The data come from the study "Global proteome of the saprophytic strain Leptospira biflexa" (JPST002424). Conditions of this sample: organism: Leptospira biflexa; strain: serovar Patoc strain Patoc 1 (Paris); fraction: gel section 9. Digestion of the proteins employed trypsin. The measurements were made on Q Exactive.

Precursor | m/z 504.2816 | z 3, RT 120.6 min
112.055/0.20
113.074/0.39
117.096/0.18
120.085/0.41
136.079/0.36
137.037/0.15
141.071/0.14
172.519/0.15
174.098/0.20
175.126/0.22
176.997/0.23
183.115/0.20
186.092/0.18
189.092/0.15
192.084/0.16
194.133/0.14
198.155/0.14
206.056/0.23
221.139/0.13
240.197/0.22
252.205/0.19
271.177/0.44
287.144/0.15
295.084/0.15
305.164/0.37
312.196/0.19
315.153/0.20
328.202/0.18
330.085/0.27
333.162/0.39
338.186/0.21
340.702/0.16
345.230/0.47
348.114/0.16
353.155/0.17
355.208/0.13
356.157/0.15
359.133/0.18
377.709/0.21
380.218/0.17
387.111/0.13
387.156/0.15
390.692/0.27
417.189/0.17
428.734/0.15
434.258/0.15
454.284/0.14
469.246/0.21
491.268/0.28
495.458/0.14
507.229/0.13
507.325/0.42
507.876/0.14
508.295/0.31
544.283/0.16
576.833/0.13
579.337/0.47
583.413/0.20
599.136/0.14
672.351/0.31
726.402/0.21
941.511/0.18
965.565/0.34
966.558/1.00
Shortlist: {"QGFLPEIFAYGIR": "confident"}
Modified residues: none; Calculated mass: 1509.7980 Da; Share of listed intensity explained: 33%
Ion assignments: imm(F) at 120.09, imm(Y) at 136.08, y1 at 175.13, b2 at 186.09, y2-17 at 271.18, a3 at 305.16, b3-18 at 315.15, y3-17 at 328.20, b3 at 333.16, y3 at 345.23, y4-17 at 491.27, y4 at 508.30, y5 at 579.34, b6 at 672.35, y6 at 726.40